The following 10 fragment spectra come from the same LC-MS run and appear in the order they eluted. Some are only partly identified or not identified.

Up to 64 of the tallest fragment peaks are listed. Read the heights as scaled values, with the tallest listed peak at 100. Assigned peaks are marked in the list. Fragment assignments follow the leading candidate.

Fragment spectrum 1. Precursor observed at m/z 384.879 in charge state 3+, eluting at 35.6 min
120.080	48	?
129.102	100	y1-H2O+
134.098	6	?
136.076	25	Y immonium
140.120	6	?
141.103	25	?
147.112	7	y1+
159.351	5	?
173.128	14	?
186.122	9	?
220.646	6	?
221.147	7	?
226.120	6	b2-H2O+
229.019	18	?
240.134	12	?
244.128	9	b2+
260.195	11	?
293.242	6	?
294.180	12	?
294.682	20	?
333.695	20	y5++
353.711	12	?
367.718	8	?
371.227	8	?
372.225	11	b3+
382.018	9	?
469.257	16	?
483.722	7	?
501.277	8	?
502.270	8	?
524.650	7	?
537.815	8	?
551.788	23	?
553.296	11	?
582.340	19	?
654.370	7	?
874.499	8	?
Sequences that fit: {"KDKDEYVKK": "possible, 60%", "KKDDAITAYK": "unlikely, 10%", "something unlisted": "unlikely, 30%"}
More than one peptide fits the precursor and some of the fragments.
Observed mass: 1151.615 Da

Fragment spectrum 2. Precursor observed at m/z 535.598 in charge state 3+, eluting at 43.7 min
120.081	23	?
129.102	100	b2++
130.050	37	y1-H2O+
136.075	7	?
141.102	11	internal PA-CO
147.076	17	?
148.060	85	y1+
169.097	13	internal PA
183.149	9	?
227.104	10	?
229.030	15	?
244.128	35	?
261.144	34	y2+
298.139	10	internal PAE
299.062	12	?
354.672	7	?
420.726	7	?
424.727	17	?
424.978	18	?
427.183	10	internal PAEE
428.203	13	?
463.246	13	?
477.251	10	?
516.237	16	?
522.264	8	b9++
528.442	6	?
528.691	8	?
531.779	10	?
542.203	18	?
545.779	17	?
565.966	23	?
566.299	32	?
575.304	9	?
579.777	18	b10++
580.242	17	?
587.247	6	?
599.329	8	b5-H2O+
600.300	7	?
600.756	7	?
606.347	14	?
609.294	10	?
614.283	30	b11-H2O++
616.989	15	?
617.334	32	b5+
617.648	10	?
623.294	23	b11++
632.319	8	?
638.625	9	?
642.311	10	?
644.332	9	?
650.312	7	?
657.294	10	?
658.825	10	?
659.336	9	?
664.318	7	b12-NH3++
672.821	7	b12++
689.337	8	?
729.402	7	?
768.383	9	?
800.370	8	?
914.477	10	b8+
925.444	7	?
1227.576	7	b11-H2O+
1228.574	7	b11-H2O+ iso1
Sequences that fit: {"KKC[Carbamidomethyl]SLPAEEDSVLE": "confident, 99%"}
Bond coverage: 8 of 13
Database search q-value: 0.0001
Organism: Homo sapiens
Observed mass: 1603.772 Da

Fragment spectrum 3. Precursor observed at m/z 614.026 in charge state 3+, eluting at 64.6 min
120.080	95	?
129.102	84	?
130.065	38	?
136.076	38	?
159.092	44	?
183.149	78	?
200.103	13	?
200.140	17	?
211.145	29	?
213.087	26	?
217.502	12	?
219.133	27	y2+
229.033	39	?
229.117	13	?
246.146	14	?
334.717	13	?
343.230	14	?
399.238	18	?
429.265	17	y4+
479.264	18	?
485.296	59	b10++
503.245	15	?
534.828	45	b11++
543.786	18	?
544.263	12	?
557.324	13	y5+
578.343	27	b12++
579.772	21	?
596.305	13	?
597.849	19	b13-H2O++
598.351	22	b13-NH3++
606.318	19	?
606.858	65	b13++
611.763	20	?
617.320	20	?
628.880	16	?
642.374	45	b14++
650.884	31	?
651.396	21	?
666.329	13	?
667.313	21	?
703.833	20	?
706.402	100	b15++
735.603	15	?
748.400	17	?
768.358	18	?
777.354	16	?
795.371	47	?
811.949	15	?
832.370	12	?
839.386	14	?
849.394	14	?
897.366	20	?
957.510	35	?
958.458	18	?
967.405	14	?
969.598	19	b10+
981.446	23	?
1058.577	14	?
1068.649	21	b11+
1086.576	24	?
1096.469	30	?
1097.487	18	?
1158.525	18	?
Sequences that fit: {"KGVRTLTAAAVSGAQPILS": "probable, 90%"}
Bond coverage: 7 of 18
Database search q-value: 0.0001
Organism: Homo sapiens
Observed mass: 1839.056 Da

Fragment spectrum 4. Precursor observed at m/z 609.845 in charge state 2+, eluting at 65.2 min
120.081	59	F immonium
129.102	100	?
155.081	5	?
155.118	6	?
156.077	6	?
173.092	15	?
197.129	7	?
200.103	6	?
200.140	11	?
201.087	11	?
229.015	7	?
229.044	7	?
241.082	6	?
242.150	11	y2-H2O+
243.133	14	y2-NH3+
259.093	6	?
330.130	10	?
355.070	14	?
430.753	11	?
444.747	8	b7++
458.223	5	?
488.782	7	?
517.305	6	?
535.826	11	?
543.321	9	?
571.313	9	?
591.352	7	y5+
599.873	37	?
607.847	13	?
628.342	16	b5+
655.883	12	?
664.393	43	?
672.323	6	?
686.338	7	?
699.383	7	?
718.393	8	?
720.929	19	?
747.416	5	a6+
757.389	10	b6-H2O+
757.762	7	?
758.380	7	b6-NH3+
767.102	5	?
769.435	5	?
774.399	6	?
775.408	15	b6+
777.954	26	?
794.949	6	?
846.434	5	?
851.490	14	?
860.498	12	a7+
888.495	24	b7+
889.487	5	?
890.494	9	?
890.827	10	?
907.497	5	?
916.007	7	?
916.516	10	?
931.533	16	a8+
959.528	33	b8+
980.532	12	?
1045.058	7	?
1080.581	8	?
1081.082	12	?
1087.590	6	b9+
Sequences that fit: {"KRDVEFLAQL": "confident, 99%"}
Bond coverage: 5 of 9
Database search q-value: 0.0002
Organism: Homo sapiens
Observed mass: 1217.675 Da

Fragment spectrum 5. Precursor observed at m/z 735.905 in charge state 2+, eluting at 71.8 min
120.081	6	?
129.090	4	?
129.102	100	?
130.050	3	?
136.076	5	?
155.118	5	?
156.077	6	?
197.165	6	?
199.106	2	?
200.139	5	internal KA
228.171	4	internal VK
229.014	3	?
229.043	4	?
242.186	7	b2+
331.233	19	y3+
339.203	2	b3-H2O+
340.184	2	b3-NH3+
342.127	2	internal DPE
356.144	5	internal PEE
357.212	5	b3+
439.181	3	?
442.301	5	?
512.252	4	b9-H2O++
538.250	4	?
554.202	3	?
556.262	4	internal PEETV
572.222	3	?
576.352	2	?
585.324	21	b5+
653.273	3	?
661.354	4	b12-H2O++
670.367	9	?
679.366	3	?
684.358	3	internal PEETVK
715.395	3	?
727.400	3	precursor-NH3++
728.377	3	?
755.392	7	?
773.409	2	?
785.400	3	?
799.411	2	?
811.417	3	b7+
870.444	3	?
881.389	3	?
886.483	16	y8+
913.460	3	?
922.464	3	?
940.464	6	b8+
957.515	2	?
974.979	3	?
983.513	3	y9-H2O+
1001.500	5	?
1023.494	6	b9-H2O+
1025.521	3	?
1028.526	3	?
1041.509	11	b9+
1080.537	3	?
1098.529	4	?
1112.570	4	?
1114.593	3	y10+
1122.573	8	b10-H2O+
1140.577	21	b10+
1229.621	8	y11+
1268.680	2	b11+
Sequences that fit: {"KIDIDPEETVKAL": "confident, 99%"}
Bond coverage: 8 of 12
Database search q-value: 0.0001
Organism: Homo sapiens
Observed mass: 1469.795 Da

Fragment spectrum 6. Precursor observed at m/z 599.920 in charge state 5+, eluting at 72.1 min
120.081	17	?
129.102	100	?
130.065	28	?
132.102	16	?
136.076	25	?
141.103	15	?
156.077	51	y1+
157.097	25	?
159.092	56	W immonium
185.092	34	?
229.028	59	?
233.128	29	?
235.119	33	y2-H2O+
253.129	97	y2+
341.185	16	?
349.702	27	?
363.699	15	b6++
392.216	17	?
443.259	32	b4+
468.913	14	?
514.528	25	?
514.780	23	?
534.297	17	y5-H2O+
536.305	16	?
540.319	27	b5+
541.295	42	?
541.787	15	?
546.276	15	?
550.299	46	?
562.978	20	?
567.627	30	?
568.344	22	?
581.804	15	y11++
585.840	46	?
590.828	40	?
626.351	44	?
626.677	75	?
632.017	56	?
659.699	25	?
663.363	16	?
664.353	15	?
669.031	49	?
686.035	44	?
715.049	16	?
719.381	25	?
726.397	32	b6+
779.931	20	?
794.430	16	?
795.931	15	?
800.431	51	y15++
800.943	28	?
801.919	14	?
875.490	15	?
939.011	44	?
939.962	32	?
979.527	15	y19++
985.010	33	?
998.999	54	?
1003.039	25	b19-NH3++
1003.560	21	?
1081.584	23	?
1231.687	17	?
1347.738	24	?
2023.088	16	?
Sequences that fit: {"KISNPWQSPSGTLPALRTSHGEVISVPH": "probable, 90%"}
Bond coverage: 8 of 27
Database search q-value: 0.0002
Organism: Homo sapiens
Observed mass: 2994.564 Da

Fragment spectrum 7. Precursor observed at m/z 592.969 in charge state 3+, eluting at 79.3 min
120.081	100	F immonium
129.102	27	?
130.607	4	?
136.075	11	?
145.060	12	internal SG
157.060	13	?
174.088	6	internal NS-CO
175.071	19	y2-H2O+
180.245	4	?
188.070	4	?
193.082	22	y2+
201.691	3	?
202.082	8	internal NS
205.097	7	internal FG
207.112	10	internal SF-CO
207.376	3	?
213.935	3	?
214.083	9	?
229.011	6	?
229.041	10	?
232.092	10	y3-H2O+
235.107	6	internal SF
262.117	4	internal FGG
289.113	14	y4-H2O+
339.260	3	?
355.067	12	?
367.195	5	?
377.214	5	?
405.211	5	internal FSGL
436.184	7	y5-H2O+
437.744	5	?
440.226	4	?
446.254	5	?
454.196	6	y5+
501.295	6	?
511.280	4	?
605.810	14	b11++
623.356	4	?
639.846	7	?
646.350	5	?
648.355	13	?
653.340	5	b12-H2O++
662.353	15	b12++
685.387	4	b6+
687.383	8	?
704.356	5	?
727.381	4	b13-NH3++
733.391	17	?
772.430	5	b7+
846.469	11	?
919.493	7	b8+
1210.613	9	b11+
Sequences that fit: {"KVKNSQSFFSGLFGGSS": "probable, 90%"}
Bond coverage: 6 of 16
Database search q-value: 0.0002
Organism: Homo sapiens
Observed mass: 1775.885 Da

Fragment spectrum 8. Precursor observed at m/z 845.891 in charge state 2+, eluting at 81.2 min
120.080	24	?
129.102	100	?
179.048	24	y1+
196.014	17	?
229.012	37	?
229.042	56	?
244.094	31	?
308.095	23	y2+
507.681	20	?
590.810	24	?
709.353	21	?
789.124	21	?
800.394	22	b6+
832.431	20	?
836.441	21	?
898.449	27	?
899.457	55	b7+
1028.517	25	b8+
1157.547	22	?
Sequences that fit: {"KELDQWVEQLNEC[Carbamidomethyl]": "probable, 90%"}
Bond coverage: 5 of 12
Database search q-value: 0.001
Organism: Homo sapiens
Observed mass: 1689.767 Da

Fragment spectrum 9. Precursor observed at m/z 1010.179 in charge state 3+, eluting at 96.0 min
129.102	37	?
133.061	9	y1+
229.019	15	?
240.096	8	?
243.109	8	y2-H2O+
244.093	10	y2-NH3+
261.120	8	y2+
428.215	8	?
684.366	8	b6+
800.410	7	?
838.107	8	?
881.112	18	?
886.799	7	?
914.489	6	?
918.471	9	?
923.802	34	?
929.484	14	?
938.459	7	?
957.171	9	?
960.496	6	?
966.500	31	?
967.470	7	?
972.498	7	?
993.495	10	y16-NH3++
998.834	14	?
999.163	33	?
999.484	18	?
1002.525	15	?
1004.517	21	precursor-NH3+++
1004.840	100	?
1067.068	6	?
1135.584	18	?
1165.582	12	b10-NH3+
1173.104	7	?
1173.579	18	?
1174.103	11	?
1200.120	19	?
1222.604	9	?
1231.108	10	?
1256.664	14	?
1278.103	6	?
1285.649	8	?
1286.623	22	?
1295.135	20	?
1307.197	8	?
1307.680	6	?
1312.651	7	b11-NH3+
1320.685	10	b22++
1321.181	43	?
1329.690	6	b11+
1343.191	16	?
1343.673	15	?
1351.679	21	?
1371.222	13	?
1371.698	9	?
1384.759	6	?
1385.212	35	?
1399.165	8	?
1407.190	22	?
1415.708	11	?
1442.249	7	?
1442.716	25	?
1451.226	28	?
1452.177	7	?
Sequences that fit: {"KAQLQDLNDRFASFIERVHELEQQN": "possible, 60%", "something unlisted": "possible, 40%"}
Observed mass: 3027.515 Da

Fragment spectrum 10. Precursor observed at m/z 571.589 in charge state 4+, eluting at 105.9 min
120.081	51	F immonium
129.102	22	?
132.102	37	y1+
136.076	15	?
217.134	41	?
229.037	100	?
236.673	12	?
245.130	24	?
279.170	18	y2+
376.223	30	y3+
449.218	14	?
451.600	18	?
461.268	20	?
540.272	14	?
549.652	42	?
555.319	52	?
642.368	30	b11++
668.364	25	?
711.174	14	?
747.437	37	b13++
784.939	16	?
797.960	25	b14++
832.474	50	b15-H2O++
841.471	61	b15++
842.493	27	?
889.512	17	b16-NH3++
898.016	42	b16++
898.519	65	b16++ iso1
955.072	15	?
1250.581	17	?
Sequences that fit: {"KRDTLLGEKELPLTSLLPFL": "probable, 90%"}
Bond coverage: 8 of 19
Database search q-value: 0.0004
Organism: Homo sapiens
Observed mass: 2282.327 Da

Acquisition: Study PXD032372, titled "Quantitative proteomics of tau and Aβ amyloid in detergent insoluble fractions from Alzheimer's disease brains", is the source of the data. Derived from Homo sapiens. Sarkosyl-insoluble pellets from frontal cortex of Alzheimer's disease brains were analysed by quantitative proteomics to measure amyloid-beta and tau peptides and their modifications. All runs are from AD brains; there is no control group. Sample conditions: material: frontal cortex; clinical group: Alzheimer's disease. Proteins were subjected to digestion with Lys-N. The instrument in this experiment was Orbitrap Eclipse; ions were fragmented by HCD.